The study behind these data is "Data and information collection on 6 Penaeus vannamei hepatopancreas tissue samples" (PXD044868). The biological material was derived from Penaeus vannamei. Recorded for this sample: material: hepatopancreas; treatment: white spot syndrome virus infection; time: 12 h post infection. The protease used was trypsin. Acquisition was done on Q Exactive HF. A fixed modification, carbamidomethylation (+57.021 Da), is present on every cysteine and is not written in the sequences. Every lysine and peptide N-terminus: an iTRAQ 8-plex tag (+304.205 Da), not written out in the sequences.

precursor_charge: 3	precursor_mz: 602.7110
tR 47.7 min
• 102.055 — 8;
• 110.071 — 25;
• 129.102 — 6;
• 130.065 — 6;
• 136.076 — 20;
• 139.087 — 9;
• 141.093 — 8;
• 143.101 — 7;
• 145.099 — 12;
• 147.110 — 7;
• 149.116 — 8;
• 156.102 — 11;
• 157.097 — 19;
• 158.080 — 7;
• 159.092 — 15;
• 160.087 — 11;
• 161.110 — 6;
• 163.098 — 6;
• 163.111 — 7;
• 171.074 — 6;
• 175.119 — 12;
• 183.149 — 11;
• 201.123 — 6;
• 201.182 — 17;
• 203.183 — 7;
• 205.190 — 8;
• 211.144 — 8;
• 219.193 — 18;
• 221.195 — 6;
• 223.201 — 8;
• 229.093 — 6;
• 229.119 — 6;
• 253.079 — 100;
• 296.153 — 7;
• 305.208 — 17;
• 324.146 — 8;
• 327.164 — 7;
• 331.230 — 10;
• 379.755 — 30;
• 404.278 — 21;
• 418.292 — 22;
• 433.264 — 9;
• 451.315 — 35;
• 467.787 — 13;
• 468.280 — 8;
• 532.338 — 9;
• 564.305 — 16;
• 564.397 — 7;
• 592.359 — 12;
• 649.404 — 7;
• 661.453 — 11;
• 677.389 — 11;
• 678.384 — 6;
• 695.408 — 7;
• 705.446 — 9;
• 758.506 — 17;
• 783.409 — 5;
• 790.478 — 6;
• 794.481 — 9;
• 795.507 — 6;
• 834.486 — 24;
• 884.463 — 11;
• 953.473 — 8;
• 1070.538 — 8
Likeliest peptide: SSILEITPPLK
Probability: 99%
Alternatives: none found
Mods: only the fixed ones | Formula: C69[13C]14H144N18[15N]2O23 | Monoisotopic mass: 1805.1124 Da | Explained intensity: 20% | Specificity: one end was not made by the enzyme | Residues the ladder does not order: S1-I3, I6-T7
Peak assignments: immonium E at 102.055; y3++ at 331.230; y4++ at 379.755; y1 at 451.315; y2 at 564.397; b3 at 592.359; y3 at 661.453; b4 at 705.446; y4 at 758.506; b5 at 834.486